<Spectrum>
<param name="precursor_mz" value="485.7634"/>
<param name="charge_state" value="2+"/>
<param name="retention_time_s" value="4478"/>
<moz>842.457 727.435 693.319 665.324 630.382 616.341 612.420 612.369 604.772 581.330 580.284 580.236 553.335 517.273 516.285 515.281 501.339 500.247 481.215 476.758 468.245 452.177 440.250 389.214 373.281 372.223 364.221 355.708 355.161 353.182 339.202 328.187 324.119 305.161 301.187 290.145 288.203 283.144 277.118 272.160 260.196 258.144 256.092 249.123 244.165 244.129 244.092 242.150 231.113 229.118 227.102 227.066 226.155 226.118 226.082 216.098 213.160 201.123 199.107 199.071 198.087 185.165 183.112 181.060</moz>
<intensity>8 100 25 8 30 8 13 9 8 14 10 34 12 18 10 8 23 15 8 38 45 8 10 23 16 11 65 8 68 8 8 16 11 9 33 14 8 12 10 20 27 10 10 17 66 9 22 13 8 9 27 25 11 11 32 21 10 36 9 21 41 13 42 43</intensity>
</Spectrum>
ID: QDPEQLLK
Conf.: near certain, 99%
Molecular formula: C42H71N11O15
Calculated mass: 969.5131 Da
Intensity explained: 47%
Bond coverage: 6 of 7
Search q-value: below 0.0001
Residues whose order the peaks leave open: L7-K8
Identified fragments: y2 +LK 260.196, y3 +L 373.281, y4 +Q 501.339, y5 +E 630.382, y6 +P 727.435, y6++ 364.221, y7 +D 842.457, b2 +QD 244.092, y5-H2O 612.369, y6-NH3++ 355.708, b2-H2O 226.082, b2-NH3 227.066, b3-NH3 324.119, b4-H2O 452.177, b5-H2O 580.236, b6-H2O 693.319, a2 216.098, precursor-H2O++ 476.758, PEQ internal 355.161, PEQL internal 468.245, PEQLL internal 581.330

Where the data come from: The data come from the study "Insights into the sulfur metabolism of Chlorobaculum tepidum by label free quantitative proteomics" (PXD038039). The sample material stems from Chlorobaculum tepidum TLS. Experimental condition: material: whole cell lysate; time: 20 hours post incubation. The digest was prepared with trypsin. Fragmentation = HCD.